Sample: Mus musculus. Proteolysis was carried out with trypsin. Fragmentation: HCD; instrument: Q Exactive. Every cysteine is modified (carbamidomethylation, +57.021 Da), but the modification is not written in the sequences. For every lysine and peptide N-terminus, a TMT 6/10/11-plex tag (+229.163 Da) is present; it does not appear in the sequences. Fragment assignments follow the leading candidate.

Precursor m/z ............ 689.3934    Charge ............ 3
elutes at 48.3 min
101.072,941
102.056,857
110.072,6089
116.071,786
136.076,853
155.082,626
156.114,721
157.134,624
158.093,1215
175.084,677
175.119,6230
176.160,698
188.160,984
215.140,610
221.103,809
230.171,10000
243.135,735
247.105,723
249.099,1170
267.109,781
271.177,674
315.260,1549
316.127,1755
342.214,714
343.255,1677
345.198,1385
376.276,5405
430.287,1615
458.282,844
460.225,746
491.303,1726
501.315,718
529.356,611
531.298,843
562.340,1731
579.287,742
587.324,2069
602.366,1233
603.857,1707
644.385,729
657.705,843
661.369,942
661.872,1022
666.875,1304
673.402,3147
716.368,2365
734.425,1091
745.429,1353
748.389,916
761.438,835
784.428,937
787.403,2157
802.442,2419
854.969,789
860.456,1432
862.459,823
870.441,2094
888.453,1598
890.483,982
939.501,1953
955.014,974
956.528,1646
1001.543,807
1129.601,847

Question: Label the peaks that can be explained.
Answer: 175.119 -> y1 +R, 734.425 -> y6, 603.857 -> y8 2+ +KD, 661.369 -> y9 2+ +D, 862.459 -> y13 2+, 343.255 -> b1 +L, 430.287 -> b2 +S, 529.356 -> b3 +V, 745.429 -> b5 +TD, 860.456 -> b6 +D, 666.875 -> b8 2+ +KD, 748.389 -> b9 2+ +M[Dioxidation], 158.093 -> y1-NH3, 271.177 -> y2-NH3, 342.214 -> y3-NH3, 315.260 -> a1, 230.171 -> intact tag, 661.872 -> y9 2+ 13C

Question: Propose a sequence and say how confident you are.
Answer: LSVTDDKDM[Dioxidation]VLALR
Estimated probability: 90%

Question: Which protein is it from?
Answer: Nebulin (Neb, A0A571BF58), residues 6353 to 6366.

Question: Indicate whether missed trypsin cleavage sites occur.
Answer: 1 missed: after K7.

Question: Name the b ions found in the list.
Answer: b1, b2, b3, b5, b6, b8 and b9.

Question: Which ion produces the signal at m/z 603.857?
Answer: The annotation at m/z 603.857 is y8 2+, which stands for the last 8 residues (KDMVLALR), charge 2+.